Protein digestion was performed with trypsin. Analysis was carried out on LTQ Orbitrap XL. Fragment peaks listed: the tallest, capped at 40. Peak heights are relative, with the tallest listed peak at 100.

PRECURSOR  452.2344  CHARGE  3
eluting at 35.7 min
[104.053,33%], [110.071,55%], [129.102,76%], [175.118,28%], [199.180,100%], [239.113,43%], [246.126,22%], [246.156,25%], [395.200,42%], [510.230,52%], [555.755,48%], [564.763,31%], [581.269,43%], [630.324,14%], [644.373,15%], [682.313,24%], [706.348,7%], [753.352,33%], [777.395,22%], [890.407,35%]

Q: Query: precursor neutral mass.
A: The neutral mass is 1353.681 Da, from (m/z − 1.00728) × 3.

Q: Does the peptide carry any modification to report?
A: Yes. Modification(s): deamidation on N9.

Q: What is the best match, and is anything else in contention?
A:
* IIHTHATAN[Deamidated]GYR | 99%

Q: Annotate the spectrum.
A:
y1	175.118
y3	395.200
y4	510.230
y5	581.269
y6	682.313
y7	753.352
y8	890.407
y10^2+	564.763
y10-H2O^2+	555.755
a2	199.180
int. HT	239.113
H immonium	110.071

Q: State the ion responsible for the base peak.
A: The ion observed at m/z 199.180 is a2. It represents the first 2 residues (II), charge 1+, minus CO.

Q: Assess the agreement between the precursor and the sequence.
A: The calculated m/z comes out at 452.2336, for an error of +1.8 ppm.